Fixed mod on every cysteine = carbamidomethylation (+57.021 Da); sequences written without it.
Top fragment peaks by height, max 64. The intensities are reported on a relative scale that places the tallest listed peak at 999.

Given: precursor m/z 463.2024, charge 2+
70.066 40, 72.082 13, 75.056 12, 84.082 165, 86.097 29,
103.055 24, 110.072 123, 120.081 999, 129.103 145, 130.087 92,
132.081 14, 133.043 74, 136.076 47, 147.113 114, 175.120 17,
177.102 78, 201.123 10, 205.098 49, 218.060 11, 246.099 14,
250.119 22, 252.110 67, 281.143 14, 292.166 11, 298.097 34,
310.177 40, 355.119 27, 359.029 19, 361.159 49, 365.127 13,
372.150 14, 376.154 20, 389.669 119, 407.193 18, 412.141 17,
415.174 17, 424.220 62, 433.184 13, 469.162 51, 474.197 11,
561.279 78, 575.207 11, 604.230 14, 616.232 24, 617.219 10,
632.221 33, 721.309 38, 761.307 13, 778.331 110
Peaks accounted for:
| m/z | ion |
|---|---|
| 84.082 | immonium K-NH3 |
| 110.072 | immonium H |
| 120.081 | immonium F |
| 129.103 | y1-H2O |
| 130.087 | y1-NH3 |
| 133.043 | immonium C(cam) |
| 136.076 | immonium Y |
| 147.113 | y1 |
| 177.102 | a2 |
| 205.098 | b2 |
| 218.060 | internal GC |
| 252.110 | internal HN |
| 281.143 | y4(2+) |
| 292.166 | y2-H2O |
| 298.097 | internal CH |
| 310.177 | y2 |
| 355.119 | internal GCH |
| 361.159 | y5(2+) |
| 365.127 | b3 |
| 389.669 | y6(2+) |
| 407.193 | y3-NH3 |
| 412.141 | internal CHN |
| 415.174 | internal HNY |
| 424.220 | y3 |
| 469.162 | internal GCHN |
| 561.279 | y4 |
| 575.207 | internal CHNY |
| 616.232 | b5 |
| 721.309 | y5 |
| 761.307 | y6-NH3 |
| 778.331 | y6 |
Best candidate: FGCHNYK
Est. probability: 0.99
Other possibilities: nothing close
Elemental formula: C41H56N12O11S
Theoretical neutral mass: 924.3912 Da
Error: -1.1 ppm
Bond coverage: 6 of 6
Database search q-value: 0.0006
Order not shown by the fragments: none

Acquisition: Proteolysis was carried out with trypsin. MS2 fragmentation method: HCD.